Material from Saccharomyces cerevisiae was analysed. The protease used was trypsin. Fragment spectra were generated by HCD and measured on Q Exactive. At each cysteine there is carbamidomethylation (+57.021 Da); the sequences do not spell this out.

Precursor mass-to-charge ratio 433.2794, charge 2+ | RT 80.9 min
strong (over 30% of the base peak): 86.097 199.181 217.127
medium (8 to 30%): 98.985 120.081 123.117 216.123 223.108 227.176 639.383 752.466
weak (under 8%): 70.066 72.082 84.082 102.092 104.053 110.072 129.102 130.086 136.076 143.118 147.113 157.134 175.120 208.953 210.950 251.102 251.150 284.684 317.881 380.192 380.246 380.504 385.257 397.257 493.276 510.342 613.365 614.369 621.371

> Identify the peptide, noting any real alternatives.
LLELHLK
Confidence in the match: 99%
Other possibilities: none

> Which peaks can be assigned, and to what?
immonium L/I 86.097, a2 199.181, y5 639.383, y6 752.466, b2 227.176, y1 147.113, immonium K-NH3 84.082, y1-H2O 129.102, internal ELH 380.192, y4 510.342, y3 397.257, internal LELH 493.276, immonium H 110.072, y1-NH3 130.086, y5-H2O 621.371, internal LH 251.150

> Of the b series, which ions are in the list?
b2.

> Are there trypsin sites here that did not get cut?
No, none.

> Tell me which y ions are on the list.
y1, y3, y4, y5 and y6.

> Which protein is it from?
Phosphatidylinositol-3-phosphatase SAC1 (SAC1, P32368), residues 114 to 120.